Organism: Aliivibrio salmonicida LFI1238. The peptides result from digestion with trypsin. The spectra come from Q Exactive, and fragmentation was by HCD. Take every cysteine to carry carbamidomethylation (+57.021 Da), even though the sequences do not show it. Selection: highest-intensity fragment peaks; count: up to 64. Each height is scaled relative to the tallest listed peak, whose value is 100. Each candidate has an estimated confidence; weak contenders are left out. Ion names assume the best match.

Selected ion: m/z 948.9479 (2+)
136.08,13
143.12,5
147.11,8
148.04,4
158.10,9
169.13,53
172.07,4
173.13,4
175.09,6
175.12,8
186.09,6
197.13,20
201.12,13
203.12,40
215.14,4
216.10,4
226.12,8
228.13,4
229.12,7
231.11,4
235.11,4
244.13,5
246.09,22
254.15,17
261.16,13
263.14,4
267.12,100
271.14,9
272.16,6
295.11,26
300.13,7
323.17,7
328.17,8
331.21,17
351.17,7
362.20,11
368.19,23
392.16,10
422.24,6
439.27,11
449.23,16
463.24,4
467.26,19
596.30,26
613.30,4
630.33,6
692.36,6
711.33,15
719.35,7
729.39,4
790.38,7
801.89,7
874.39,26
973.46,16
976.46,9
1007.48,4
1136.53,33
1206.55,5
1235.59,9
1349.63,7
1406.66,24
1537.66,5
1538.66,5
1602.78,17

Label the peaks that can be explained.
147.11 -> y(1) +K; 261.16 -> y(2) +N; 362.20 -> y(3) +T; 449.23 -> y(4) +S; 596.30 -> y(5) +F; 711.33 -> y(6) +D; 874.39 -> y(7) +Y; 973.46 -> y(8) +V; 1136.53 -> y(9) +Y; 1235.59 -> y(10) +V; 1349.63 -> y(11) +N; 1406.66 -> y(12) +G; 1602.78 -> y(14) +PV; 801.89 -> y(14)^2; 295.11 -> b(2) +M(ox)F; 392.16 -> b(3) +P; 244.13 -> y(2)-17; 231.11 -> b(2)-64; 328.17 -> b(3)-64; 267.12 -> a(2); 169.13 -> internal PV-28; 172.07 -> internal GN; 197.13 -> internal PV; 216.10 -> internal TN; 235.11 -> internal FS; 254.15 -> internal PVG; 263.14 -> internal VY; 271.14 -> internal VGN; 368.19 -> internal PVGN; 467.26 -> internal PVGNV; 630.33 -> internal PVGNVY; 136.08 -> imm. Y

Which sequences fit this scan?
1. M(ox)FPVGNVYVYDFSTNK (very strong, 99%)

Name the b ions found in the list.
b2 and b3.